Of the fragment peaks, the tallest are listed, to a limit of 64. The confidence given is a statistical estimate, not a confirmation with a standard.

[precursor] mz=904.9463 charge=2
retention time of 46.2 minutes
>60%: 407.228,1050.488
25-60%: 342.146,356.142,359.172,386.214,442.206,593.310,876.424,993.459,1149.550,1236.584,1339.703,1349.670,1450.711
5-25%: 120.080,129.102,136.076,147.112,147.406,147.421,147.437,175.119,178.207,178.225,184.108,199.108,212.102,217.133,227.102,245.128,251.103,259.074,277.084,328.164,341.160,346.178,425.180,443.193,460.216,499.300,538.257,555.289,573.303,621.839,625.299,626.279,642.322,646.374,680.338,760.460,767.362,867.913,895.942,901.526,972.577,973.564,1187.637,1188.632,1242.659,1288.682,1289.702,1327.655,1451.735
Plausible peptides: {"NPFTLSVGPESSWPYK": 0.99}
Elemental formula: C85H121N19O25 | Calculated mass: 1807.8781 Da | Backbone bonds with an ion: 12 of 15 | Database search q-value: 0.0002 | Order taken from the database: N1-P2, P9-E10, P14-Y15
Fragment ions: {"y1": 147.112, "y3": 407.228, "y4": 593.310, "y5": 680.338, "y6": 767.362, "y8": 993.459, "y9": 1050.488, "y10": 1149.550, "y11": 1236.584, "y12": 1349.670, "y13": 1450.711, "b2": 212.102, "b3": 359.172, "b4": 460.216, "b5": 573.303, "y1-18": 129.102, "b3-18": 341.160, "b3-17": 342.146, "b4-18": 442.206, "b4-17": 443.193, "b5-18": 555.289, "b6-18": 642.322, "a2": 184.108, "precursor-18^2+": 895.942, "internal-PE-28": 199.108, "internal-PF-28": 217.133, "internal-PE": 227.102, "internal-PF": 245.128, "internal-PFT-18": 328.164, "internal-PFT": 346.178, "immonium F": 120.080, "immonium Y": 136.076, "y13 M+1": 1451.735}

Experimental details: Sample details: run type: standard; material: synthetic tryptic peptide pool. Spectra were acquired by HCD fragmentation; the instrument was Orbitrap Fusion ETD. The peptides are synthetic standards.